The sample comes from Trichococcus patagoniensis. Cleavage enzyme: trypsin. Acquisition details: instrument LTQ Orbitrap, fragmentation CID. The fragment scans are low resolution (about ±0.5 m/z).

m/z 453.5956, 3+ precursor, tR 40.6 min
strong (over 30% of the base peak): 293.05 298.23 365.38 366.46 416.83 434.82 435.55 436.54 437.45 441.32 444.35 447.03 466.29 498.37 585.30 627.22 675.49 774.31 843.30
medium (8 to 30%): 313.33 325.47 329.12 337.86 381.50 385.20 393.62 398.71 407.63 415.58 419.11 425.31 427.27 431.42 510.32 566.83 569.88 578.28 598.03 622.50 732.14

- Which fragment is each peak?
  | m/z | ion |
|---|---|
| 585.30 | y(5) |
| 293.05 | y(5)++ |
| 431.42 | y(7)++ +EF |
| 385.20 | b(3) +RVE |
| 498.37 | b(4) +I |
| 627.22 | b(5) +E |
| 774.31 | b(6) +F |
| 427.27 | b(7)-H2O++ |

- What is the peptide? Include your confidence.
  RVEIEFPILDK
P(correct): 0.99
Not ruled out: none found

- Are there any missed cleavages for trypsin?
  1; cleavage was missed after R1.

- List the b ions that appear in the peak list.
  b3, b4, b5 and b6.